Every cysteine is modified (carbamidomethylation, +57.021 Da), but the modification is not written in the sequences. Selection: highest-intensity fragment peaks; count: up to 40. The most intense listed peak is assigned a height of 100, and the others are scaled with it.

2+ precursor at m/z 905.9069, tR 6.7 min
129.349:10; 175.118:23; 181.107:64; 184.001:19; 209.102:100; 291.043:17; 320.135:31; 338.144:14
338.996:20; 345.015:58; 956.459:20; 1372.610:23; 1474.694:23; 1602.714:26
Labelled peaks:
* 175.118 = y1
* 181.107 = a2
* 209.102 = b2
* 320.135 = b3-H2O
* 338.144 = b3
* 956.459 = y9
* 1372.610 = y14
* 1602.714 = y16
Candidate: HAETSSGGQAASSHEQAR
P(correct): 90%
Molecular formula: C70H111N27O30 | Monoisotopic mass: 1809.7990 Da | Precursor mass error: +0.1 ppm | Explained intensity: 67% | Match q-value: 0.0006 | Protein: Filaggrin (FLG, P20930) | Species: Homo sapiens | Measured neutral mass: 1809.799 Da | Order not fixed by the main ion series: H1-A2, S5-Q9, A10-A17

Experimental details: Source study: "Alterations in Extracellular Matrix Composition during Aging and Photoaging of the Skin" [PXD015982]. The analysed material came from Homo sapiens. Recorded for this sample: material: skin, forearm (sun-exposed). Digestion of the proteins employed trypsin. Measurements were performed with LTQ Orbitrap Velos as the instrument.